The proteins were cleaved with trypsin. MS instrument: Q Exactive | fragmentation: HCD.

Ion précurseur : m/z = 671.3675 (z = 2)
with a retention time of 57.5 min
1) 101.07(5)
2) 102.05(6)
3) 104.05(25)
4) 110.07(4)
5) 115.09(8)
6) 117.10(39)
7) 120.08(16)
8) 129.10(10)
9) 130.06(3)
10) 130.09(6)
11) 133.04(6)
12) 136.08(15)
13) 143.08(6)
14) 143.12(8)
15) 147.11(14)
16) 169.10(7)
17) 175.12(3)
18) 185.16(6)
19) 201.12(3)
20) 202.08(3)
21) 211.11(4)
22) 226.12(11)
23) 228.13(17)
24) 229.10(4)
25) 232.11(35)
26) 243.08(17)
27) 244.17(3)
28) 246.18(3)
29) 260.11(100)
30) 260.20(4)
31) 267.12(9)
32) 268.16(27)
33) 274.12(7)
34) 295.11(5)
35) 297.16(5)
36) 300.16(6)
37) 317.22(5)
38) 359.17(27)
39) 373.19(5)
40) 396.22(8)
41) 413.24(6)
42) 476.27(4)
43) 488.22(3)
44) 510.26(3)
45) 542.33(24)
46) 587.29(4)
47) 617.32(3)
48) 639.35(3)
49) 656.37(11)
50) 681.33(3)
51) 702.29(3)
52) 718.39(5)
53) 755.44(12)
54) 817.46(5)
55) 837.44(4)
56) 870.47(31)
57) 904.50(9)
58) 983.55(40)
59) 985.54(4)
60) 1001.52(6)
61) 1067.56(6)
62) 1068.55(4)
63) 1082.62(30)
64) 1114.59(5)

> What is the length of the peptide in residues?
Its length is 12 residues.

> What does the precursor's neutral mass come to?
M = (m/z − 1.00728) × 2 = 1340.720 Da.

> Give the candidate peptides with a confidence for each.
VC[Carbamidomethyl]VLDVNPQAVK
Certainty: high
Not ruled out: n/a

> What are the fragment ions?
ion	m/z
imm Q	101.07
y1-H2O	129.10
y1-NH3	130.09
imm C(cam)	133.04
y1	147.11
internal PQ	226.12
a2	232.11
y2	246.18
b2	260.11
internal PQA	297.16
y3	317.22
b3	359.17
internal C[Carbamidomethyl]VL	373.19
internal PQAV	396.22
internal C[Carbamidomethyl]VLD	488.22
y5	542.33
b5	587.29
y6-NH3	639.35
y6	656.37
y7	755.44
y8	870.47
y9	983.55
y10	1082.62

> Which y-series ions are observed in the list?
y1, y2, y3, y5, y6, y7, y8, y9 and y10.

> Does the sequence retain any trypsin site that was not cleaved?
No, none.